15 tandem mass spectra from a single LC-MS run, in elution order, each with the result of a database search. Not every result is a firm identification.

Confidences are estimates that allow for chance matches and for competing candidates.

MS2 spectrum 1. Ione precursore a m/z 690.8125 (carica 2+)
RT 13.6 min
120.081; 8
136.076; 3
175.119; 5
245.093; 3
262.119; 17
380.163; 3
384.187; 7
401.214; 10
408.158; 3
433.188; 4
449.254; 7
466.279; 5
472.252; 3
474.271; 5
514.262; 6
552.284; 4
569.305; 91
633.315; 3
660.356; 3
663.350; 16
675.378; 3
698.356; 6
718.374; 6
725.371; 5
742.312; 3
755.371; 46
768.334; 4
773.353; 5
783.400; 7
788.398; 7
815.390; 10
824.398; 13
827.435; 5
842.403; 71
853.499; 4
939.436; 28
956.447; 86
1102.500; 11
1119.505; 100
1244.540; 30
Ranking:
1) FNYNSGEPAPER, probability 99%
Precursor mass error: -0.1 ppm
Protein: phosphoglucomutase (alpha-D-glucose-1,6-bisphosphate-dependent) (CHLRE_06g278210v5, A8J8Z1)
Taxon: Chlamydomonas reinhardtii
Assignments: [(120.081, "imm F"), (136.076, "imm Y"), (175.119, "y(1)"), (245.093, "b(2)-17"), (262.119, "b(2)"), (384.187, "y(3)-17"), (401.214, "y(3)"), (408.158, "b(3)-17"), (472.252, "y(4)"), (552.284, "y(5)-17"), (569.305, "y(5)"), (698.356, "y(6)"), (755.371, "y(7)"), (824.398, "y(8)-18"), (842.403, "y(8)"), (956.447, "y(9)"), (1119.505, "y(10)")]

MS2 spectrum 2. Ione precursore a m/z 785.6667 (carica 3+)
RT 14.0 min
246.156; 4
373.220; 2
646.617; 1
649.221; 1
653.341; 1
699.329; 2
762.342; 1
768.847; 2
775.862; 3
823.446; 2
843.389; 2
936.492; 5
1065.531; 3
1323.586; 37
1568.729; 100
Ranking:
1) TNM(+15.99)DEFGM(+15.99)GSSTENSSFKPTR, probability 60%
Assignments: [(373.220, "y(3)"), (699.329, "y(13)^2"), (936.492, "y(8)"), (1065.531, "y(9)")]

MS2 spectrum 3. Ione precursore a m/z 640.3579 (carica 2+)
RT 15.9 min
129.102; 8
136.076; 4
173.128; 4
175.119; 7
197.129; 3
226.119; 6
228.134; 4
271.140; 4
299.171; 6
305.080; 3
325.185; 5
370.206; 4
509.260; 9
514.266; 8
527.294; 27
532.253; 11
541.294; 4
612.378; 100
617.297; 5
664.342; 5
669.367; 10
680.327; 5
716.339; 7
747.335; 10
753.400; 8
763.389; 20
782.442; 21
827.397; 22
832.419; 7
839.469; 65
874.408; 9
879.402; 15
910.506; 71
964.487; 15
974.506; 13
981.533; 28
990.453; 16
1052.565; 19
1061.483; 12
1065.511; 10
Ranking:
1) GAVAAAGGLPATPAR, probability 90%
Precursor mass error: -2.5 ppm
Protein: SMP-LTD domain-containing protein (CHLRE_01g044650v5, A0A2K3E7M4)
Taxon: Chlamydomonas reinhardtii
Assignments: [(175.119, "y(1)"), (228.134, "b(3)"), (271.140, "int(AAAG)"), (299.171, "b(4)"), (325.185, "int(GGLP)"), (370.206, "b(5)"), (782.442, "y(8)"), (839.469, "y(9)"), (910.506, "y(10)"), (981.533, "y(11)"), (1052.565, "y(12)")]

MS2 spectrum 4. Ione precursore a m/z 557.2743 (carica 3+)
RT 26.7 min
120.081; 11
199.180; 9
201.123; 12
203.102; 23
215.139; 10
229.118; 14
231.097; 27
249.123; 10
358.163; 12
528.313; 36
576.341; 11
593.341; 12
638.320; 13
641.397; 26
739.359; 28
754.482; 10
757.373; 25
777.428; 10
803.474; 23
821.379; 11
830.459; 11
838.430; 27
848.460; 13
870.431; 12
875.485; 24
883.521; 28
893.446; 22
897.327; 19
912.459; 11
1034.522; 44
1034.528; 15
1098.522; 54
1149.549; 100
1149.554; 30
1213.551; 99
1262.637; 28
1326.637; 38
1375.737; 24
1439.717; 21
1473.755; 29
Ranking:
1) TEIIDGEALRDM(+15.99)YK, probability 90%
Precursor mass error: -1.1 ppm
Protein: Phosphoglycerate dehydrogenase (CHLRE_07g344400v5, A0A2K3DKV5)
Taxon: Chlamydomonas reinhardtii
Assignments: [(203.102, "a(2)"), (231.097, "b(2)"), (777.428, "y(6)-64"), (848.460, "y(7)-64"), (912.459, "y(7)"), (1034.522, "y(9)-64"), (1098.522, "y(9)"), (1149.554, "y(10)-64"), (1213.551, "y(10)"), (1262.637, "y(11)-64"), (1326.637, "y(11)"), (1439.717, "y(12)")]
Likely also present: VEEILGPINK (2+), giving b(2) 229.118, b(3) 358.163, y(5) 528.313, y(6) 641.397, y(7) 754.482, y(8) 883.521

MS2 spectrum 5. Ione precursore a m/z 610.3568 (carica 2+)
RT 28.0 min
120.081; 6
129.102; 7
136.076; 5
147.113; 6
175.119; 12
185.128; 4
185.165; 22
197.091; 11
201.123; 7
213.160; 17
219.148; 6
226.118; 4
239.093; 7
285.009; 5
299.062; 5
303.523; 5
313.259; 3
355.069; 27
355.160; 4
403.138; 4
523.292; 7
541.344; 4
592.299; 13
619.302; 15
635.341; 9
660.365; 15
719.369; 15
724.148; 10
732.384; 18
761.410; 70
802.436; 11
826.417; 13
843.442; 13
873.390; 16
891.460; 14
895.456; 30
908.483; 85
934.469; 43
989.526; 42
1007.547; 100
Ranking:
1) IVVFTNQGTIK, probability 99%
Precursor mass error: +1.5 ppm
Protein: Crossover junction endonuclease MUS81-like HHH domain-containing protein (CHLRE_09g388726v5, A0A2K3DDZ0)
Taxon: Chlamydomonas reinhardtii
Assignments: [(120.081, "imm F"), (129.102, "y(1)-18"), (147.113, "y(1)"), (185.165, "a(2)"), (213.160, "b(2)"), (660.365, "y(6)"), (761.410, "y(7)"), (802.436, "b(7)"), (891.460, "y(8)-17"), (908.483, "y(8)"), (989.526, "y(9)-18"), (1007.547, "y(9)")]

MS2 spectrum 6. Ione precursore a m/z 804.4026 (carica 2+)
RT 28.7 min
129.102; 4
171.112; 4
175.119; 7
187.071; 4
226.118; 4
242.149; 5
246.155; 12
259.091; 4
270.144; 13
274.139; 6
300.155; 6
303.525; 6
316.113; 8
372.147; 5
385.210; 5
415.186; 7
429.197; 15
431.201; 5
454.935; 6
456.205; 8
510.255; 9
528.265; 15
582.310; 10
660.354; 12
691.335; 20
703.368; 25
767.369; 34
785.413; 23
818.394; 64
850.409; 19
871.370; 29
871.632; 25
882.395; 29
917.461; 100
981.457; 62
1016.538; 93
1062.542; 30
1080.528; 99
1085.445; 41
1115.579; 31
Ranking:
1) LGEEVVVDSSAIM(+15.99)SR, probability 99%
Precursor mass error: +2.1 ppm
Protein: Prostaglandin E synthase 2 (CHLRE_07g319100v5, A0A2K3DIW8)
Taxon: Chlamydomonas reinhardtii
Assignments: [(171.112, "b(2)"), (175.119, "y(1)"), (300.155, "b(3)"), (316.113, "int(GEE)"), (429.197, "b(4)"), (510.255, "b(5)-18"), (528.265, "b(5)"), (703.368, "y(7)-64"), (767.369, "y(7)"), (818.394, "y(8)-64"), (882.395, "y(8)"), (917.461, "y(9)-64"), (981.457, "y(9)"), (1016.538, "y(10)-64"), (1080.528, "y(10)")]

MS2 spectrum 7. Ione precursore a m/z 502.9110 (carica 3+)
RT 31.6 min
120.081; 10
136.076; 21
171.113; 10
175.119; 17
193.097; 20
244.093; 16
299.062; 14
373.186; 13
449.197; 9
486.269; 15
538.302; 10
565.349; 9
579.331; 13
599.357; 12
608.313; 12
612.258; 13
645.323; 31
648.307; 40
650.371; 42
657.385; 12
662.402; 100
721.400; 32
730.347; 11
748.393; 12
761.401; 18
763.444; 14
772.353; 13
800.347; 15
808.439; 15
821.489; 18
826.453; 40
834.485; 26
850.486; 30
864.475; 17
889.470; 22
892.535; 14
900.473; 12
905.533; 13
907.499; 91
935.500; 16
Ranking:
1) GC(+57.02)FLEDQAWPKR, probability 90%
Precursor mass error: +1.7 ppm
Protein: Uncharacterized protein (CHLRE_03g200250v5, A8IXQ5)
Taxon: Chlamydomonas reinhardtii
Assignments: [(120.081, "imm F"), (175.119, "y(1)"), (645.323, "y(10)^2"), (657.385, "y(5)"), (900.473, "y(7)")]

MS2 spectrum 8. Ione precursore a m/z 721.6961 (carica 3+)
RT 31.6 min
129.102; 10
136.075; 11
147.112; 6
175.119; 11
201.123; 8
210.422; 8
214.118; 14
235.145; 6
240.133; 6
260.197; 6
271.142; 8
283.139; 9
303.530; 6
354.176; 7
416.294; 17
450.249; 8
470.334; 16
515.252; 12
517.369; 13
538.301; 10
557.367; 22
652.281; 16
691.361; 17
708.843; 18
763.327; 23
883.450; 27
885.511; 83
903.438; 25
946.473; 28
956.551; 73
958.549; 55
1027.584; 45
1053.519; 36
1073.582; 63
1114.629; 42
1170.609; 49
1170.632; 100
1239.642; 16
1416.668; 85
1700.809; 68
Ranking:
1) SIYVGNLPEHYTEEDLRK, probability 90%
Precursor mass error: +1.0 ppm
Protein: RRM domain-containing protein (CHLRE_03g169150v5, A0A2K3DWY6)
Taxon: Chlamydomonas reinhardtii
Assignments: [(129.102, "y(1)-18"), (136.075, "imm Y"), (147.112, "y(1)"), (201.123, "b(2)"), (271.142, "int(VGN)"), (416.294, "y(3)"), (708.843, "y(11)^2"), (1053.519, "y(8)"), (1416.668, "y(11)"), (1700.809, "y(14)")]
Likely also present: VSSPDGSSGISPLLK (2+), giving y(2) 260.197, y(4) 470.334, y(5) 557.367, y(10) 958.549, y(11) 1073.582, y(12) 1170.632

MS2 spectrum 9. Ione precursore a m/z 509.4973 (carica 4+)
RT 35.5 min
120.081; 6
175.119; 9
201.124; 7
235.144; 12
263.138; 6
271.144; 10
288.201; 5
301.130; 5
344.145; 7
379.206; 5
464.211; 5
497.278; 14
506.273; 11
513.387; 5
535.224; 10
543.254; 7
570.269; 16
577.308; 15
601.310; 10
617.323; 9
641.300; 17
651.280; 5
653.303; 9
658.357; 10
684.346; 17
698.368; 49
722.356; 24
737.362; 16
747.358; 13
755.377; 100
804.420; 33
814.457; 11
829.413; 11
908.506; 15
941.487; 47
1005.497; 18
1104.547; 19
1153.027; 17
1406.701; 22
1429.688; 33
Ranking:
1) VLDDVSTHYHNLATM(+15.99)FR, probability 90%
Precursor mass error: -1.4 ppm
Assignments: [(120.081, "imm F"), (175.119, "y(1)"), (506.273, "y(4)-64"), (570.269, "y(4)"), (577.308, "y(5)-64"), (641.300, "y(5)"), (653.303, "y(10)^2"), (737.362, "y(6)-17"), (747.358, "y(12)^2"), (1005.497, "y(8)"), (1429.688, "y(12)-64")]

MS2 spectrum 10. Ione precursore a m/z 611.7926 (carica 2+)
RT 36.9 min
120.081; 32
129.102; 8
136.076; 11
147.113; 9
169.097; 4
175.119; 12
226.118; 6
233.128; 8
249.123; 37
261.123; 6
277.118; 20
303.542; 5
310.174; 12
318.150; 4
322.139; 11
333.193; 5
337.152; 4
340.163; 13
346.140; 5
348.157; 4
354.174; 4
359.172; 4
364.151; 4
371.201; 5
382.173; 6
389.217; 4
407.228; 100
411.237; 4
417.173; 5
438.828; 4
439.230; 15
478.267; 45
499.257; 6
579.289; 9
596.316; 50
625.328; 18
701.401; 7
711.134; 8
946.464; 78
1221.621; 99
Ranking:
1) FESAYFAPYK, probability 99%
Precursor mass error: +0.0 ppm
Protein: Acetyl-coenzyme A synthetase (CHLRE_07g353450v5, A8JFR9)
Taxon: Chlamydomonas reinhardtii
Assignments: [(120.081, "imm F"), (129.102, "y(1)-18"), (136.076, "imm Y"), (147.113, "y(1)"), (169.097, "int(AP)"), (233.128, "int(PY-28)"), (249.123, "a(2)"), (261.123, "int(PY)"), (277.118, "b(2)"), (310.174, "y(2)"), (322.139, "int(SAY)"), (346.140, "b(3)-18"), (364.151, "b(3)"), (382.173, "int(AYF)"), (389.217, "y(3)-18"), (407.228, "y(3)"), (417.173, "b(4)-18"), (478.267, "y(4)"), (625.328, "y(5)"), (946.464, "y(8)")]

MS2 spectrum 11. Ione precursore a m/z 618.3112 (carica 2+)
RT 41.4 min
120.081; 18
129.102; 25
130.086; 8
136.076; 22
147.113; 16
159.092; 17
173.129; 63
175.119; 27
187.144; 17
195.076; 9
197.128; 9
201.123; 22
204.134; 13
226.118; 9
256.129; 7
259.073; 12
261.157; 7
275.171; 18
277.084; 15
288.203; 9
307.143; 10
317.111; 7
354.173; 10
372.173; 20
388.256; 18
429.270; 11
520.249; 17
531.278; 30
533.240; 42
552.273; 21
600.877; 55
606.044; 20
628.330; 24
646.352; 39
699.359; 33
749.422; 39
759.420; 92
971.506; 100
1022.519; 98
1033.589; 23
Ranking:
1) SIEM(+15.99)LEELAGK, probability 99%
Precursor mass error: -3.0 ppm
Protein: Heat shock protein 90C (HSP90C, Q66T67)
Taxon: Chlamydomonas reinhardtii
Assignments: [(129.102, "y(1)-18"), (130.086, "y(1)-17"), (147.113, "y(1)"), (173.129, "a(2)"), (201.123, "b(2)"), (204.134, "y(2)"), (275.171, "y(3)"), (388.256, "y(4)"), (628.330, "y(6)-18"), (759.420, "y(7)"), (971.506, "y(9)-64")]

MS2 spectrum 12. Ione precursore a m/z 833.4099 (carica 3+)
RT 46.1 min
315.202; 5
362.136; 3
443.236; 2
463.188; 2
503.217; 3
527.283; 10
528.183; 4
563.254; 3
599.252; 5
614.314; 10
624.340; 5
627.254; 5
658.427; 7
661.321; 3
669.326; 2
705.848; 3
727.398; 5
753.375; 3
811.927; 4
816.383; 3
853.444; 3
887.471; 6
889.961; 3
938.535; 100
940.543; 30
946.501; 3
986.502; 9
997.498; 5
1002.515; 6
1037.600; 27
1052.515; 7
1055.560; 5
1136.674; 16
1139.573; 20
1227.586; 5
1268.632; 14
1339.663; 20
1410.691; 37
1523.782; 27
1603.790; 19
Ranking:
1) LAGEASEAM(+15.99)VLAAEHDNDGTLLVR, probability 90%
Precursor mass error: -1.6 ppm
Protein: tRNA-binding domain-containing protein (CHLRE_07g326950v5, A0A2K3DJL0)
Taxon: Chlamydomonas reinhardtii
Assignments: [(658.427, "y(6)"), (661.321, "y(12)-18^2"), (705.848, "y(13)^2"), (753.375, "y(14)-18^2"), (811.927, "y(15)^2"), (1002.515, "y(9)"), (1139.573, "y(10)"), (1268.632, "y(11)"), (1339.663, "y(12)"), (1410.691, "y(13)"), (1523.782, "y(14)")]

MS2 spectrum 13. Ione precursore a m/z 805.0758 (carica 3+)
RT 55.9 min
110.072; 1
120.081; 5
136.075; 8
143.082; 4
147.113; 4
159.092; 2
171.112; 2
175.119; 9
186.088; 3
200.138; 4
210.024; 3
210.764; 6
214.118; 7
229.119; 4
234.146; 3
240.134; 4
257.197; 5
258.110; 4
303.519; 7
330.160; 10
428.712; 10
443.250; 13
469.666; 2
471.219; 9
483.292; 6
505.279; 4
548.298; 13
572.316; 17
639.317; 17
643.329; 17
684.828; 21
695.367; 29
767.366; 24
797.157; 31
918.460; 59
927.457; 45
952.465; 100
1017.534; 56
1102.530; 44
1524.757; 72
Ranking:
1) AAAAQEAATAAAGQAAAVANNAATAASK, probability 90%
Precursor mass error: +2.6 ppm
Protein: ADP-ribosylglycohydrolase (CHLRE_11g477950v5, A0A2K3D8I0)
Taxon: Chlamydomonas reinhardtii
Assignments: [(143.082, "b(2)"), (147.113, "y(1)"), (214.118, "b(3)"), (234.146, "y(2)"), (548.298, "y(6)"), (767.366, "b(9)-18"), (918.460, "y(10)"), (927.457, "b(11)"), (1017.534, "y(11)")]

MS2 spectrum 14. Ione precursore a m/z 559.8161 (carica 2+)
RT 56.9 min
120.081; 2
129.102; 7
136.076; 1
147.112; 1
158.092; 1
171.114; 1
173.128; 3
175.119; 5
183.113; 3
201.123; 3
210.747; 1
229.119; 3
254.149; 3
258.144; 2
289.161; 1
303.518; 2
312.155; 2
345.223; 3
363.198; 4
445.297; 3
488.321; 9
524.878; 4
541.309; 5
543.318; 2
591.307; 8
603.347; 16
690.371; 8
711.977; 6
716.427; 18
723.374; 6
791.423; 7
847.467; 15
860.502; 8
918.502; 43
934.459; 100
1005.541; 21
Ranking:
1) LSAMLDVLTR, probability 99%
Precursor mass error: +1.0 ppm
Protein: Uridine 5'-monophosphate synthase (CHLRE_01g048950v5, A0A2K3E7W9)
Taxon: Chlamydomonas reinhardtii
Assignments: [(158.092, "y(1)-17"), (173.128, "a(2)"), (175.119, "y(1)"), (183.113, "b(2)-18"), (201.123, "b(2)"), (229.119, "int(LD)"), (254.149, "b(3)-18"), (488.321, "y(4)"), (603.347, "y(5)"), (716.427, "y(6)"), (847.467, "y(7)"), (918.502, "y(8)"), (1005.541, "y(9)")]

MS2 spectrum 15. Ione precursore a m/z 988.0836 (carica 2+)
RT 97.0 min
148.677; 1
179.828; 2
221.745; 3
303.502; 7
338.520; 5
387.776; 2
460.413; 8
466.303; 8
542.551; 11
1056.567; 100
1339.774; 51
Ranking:
1) VAAPVVVAVLPLSEAVDVAR, probability 60%
Assignments: [(466.303, "int(PVVVA)"), (1056.567, "y(10)"), (1339.774, "y(13)")]

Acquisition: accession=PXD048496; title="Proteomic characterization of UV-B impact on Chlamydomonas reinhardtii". The sample comes from Chlamydomonas reinhardtii. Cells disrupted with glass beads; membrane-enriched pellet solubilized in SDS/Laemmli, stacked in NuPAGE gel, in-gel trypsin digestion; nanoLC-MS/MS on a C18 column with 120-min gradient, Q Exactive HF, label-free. Digestion of the proteins employed trypsin. Note that the instrument was Q Exactive HF.